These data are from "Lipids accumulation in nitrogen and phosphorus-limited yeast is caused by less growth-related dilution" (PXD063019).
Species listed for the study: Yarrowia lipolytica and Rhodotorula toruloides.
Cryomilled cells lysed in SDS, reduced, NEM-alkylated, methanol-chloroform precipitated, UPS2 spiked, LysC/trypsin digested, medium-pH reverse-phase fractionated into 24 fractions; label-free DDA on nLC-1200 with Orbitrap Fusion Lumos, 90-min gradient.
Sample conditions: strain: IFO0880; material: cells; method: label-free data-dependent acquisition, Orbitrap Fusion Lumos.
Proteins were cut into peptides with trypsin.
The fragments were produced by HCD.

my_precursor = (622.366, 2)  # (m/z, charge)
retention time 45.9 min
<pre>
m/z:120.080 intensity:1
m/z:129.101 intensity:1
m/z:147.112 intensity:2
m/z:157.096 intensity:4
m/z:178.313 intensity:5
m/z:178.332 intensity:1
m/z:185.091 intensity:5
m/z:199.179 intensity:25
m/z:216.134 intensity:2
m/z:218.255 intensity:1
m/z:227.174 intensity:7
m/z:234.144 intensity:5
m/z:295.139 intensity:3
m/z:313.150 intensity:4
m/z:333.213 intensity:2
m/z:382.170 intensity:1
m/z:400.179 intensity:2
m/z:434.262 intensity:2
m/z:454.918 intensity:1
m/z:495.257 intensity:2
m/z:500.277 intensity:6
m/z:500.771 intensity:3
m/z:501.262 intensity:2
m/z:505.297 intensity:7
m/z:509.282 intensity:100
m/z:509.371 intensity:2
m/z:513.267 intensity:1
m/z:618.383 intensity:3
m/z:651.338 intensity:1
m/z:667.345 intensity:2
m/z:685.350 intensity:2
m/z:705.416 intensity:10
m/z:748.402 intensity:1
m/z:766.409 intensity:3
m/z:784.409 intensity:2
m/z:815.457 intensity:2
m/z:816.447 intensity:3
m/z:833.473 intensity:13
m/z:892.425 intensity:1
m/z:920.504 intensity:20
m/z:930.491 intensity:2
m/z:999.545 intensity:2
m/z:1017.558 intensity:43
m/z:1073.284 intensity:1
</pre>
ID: LIPSQSIATVSK (confidence 99%)
Modifications: none
Molecular formula: C55H98N14O18
Bonds covered: 10 of 11
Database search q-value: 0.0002
Neutral mass: 1242.717 Da
Assignments:
129.101: y1-H2O
147.112: y1
157.096: int. PS-CO
185.091: int. PS
199.179: a2
216.134: y2-H2O
227.174: b2
234.144: y2
295.139: int. PSQ-H2O
313.150: int. PSQ
333.213: y3
434.262: y4
500.277: y10-H2O 2+
500.771: y10-NH3 2+
505.297: y5
509.282: y10 2+
513.267: int. PSQSI
618.383: y6
705.416: y7
815.457: y8-H2O
816.447: y8-NH3
833.473: y8
920.504: y9
999.545: y10-H2O
1017.558: y10